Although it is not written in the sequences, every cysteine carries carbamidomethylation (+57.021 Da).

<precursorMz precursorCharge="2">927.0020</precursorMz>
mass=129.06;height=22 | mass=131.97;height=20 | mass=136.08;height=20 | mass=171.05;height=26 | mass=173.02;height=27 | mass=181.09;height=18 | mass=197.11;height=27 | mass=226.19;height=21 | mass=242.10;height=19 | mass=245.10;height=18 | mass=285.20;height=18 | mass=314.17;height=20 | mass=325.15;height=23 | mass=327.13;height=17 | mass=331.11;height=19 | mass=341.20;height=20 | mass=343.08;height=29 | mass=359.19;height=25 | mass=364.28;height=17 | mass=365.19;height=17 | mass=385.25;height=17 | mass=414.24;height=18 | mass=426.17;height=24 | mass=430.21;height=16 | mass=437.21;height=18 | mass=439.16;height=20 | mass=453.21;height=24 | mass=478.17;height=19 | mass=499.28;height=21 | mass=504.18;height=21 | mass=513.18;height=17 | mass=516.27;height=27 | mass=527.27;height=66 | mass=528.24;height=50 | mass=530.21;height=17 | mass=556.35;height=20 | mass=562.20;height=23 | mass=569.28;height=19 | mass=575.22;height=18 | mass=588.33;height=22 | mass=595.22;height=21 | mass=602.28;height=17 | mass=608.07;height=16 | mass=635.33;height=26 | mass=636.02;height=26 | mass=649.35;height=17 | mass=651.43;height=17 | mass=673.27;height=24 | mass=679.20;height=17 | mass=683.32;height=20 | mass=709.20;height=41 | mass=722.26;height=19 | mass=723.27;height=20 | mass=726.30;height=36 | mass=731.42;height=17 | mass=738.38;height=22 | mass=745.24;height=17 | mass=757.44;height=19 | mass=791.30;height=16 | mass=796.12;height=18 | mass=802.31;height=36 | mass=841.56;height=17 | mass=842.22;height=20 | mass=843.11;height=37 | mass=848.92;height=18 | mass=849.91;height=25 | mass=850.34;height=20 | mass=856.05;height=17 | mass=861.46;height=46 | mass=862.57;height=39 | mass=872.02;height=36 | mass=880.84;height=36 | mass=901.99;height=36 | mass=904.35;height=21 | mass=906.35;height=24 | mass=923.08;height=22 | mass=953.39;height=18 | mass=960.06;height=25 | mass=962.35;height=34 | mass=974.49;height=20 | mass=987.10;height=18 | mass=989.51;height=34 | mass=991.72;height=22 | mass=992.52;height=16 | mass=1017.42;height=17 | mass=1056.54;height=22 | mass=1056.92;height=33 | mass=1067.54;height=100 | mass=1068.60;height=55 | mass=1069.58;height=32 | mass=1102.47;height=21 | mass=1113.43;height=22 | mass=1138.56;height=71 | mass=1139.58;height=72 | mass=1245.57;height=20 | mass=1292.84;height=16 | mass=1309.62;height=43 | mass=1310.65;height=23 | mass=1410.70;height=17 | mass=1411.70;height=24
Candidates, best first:
1. DGIGTTGIAPNVQIMPLR [very high]
Mods: none
Explained intensity: 19%
Bond coverage: 8 of 17
From protein: Peptidase S8 and S53, subtilisin, kexin, sedolisin (Tery_0488, Q118Y0)
Residues: 380-397
Observed mass: 1851.989 Da
Fragment matches:
| m/z | ion |
|---|---|
| 173.02 | b2 |
| 325.15 | b4-H2O |
| 343.08 | b4 |
| 385.25 | y3 |
| 426.17 | b5-H2O |
| 516.27 | y4 |
| 527.27 | b6-H2O |
| 602.28 | b7 |
| 757.44 | y6 |
| 1067.54 | y9 |
| 1068.60 | y9 iso1 |
| 1138.56 | y10 |

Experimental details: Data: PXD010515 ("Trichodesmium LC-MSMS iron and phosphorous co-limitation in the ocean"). Sampled organism(s): Trichodesmium erythraeum IMS101. The protein sample was treated with trypsin for digestion. The mass spectrometer was Orbitrap Fusion. Fragment m/z values are accurate only to about 0.5.